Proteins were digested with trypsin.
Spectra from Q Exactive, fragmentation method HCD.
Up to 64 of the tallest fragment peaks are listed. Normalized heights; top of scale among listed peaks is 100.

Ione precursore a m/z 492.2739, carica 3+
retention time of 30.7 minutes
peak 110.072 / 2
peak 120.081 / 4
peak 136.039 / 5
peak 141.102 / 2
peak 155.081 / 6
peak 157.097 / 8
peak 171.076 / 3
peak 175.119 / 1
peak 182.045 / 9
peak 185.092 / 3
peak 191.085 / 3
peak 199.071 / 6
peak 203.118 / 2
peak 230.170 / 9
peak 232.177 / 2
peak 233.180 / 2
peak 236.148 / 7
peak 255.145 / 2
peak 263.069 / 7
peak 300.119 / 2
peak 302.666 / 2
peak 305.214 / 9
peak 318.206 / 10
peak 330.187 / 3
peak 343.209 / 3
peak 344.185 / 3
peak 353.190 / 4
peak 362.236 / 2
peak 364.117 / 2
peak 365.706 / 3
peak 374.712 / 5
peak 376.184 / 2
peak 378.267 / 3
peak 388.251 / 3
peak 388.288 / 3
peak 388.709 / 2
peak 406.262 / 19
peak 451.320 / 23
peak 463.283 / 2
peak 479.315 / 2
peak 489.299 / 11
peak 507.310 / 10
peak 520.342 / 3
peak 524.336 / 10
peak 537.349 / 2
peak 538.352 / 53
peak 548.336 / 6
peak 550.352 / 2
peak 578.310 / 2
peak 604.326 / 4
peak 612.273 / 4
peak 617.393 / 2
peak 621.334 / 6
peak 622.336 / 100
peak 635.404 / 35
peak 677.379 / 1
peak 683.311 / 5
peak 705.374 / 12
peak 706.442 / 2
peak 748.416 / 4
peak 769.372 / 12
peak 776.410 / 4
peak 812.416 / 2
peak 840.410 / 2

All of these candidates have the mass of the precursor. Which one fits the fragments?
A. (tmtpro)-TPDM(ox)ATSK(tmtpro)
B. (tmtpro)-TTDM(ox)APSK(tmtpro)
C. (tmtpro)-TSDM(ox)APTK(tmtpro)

B ((tmtpro)-TTDM(ox)APSK(tmtpro)). Ion matches (b and y): 3 for A, 10 for B and 2 for C.

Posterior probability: 0.99
Explained peaks:
157.097	internal PS-CO
185.092	internal PS
263.069	internal DM(ox)
305.214	whole tag
318.206	y3^2
364.117	internal TDM(ox)
378.267	a1
406.262	b1
451.320	y1
479.315	a2
489.299	b2-H2O
507.310	b2
520.342	y2-H2O
538.352	y2
604.326	b3-H2O
617.393	y3-H2O
622.336	b3
635.404	y3
705.374	b4-CH4SO
706.442	y4
769.372	b4
776.410	b5-CH4SO
812.416	a5
840.410	b5